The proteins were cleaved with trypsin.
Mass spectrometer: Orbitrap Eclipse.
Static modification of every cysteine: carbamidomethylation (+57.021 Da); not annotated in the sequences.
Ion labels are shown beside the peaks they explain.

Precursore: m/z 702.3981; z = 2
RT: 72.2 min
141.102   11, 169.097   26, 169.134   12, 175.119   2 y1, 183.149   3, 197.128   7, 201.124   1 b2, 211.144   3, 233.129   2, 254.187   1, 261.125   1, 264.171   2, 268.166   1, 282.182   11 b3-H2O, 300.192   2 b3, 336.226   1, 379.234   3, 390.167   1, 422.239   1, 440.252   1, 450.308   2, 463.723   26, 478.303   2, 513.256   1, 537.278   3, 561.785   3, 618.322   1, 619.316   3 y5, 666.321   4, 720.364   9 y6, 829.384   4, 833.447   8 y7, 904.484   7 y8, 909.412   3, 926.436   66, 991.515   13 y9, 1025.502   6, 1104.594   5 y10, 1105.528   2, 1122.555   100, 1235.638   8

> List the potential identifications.
1) LSVLSAITSTQQR - confident, 99%
Probably co-isolated: APIPVPYEQFSR (2+, m/z 702.37): b2 169.097, b4 379.234, b5 478.303, y4 537.278, y5 666.321, y6 829.384, y7 926.436, y8 1025.502, y9 1122.555, y10 1235.638